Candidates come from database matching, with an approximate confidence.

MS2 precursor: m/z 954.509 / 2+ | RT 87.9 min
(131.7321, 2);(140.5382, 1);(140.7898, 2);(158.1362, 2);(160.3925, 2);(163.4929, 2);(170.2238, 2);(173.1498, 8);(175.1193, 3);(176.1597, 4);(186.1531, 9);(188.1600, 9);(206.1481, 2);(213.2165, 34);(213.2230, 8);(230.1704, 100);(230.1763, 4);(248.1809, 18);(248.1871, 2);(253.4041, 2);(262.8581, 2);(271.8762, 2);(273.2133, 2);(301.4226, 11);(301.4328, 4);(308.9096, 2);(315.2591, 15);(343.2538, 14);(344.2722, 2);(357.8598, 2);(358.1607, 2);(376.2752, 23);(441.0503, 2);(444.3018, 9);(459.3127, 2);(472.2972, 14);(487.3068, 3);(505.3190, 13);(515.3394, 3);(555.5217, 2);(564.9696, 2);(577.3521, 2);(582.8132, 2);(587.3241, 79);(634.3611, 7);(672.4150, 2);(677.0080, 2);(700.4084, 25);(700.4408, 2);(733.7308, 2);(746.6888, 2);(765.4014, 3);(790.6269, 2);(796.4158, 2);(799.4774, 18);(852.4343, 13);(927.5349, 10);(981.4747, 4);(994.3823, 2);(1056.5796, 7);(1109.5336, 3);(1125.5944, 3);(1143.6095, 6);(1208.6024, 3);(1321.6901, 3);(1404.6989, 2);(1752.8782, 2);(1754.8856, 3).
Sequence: [TMT6plex]-LEDLVQESMEEK[TMT6plex]
Certainty: 99%
Alternative assignments: -
Elemental formula: C76[13C]8H140N16[15N]2O29S
Matched intensity: 68%
Organism: Mus musculus
Explained peaks: 376.2752 y1, 505.3190 y2, 634.3611 y3, 765.4014 y4, 852.4343 y5, 981.4747 y6, 1109.5336 y7, 1208.6024 y8, 1321.6901 y9, 343.2538 b1, 472.2972 b2, 587.3241 b3, 700.4084 b4, 799.4774 b5, 927.5349 b6, 1056.5796 b7, 1143.6095 b8, 487.3068 y2-18, 1125.5944 b8-18, 315.2591 a1, 444.3018 a2, 672.4150 a4, 358.1607 internal-EDL, 230.1704 cleaved tag

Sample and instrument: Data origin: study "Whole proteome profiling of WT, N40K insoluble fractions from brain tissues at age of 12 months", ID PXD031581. The origin of the sample is Mus musculus. The sample: run type: fraction series; material: hippocampus; time: 12 months of age; extract: RIPA-insoluble fraction (8 M urea, 2% SDS); tmt mix: wild type and N40K transgenic; fraction: 33. Proteins were digested with trypsin. Acquired on Q Exactive HF with HCD.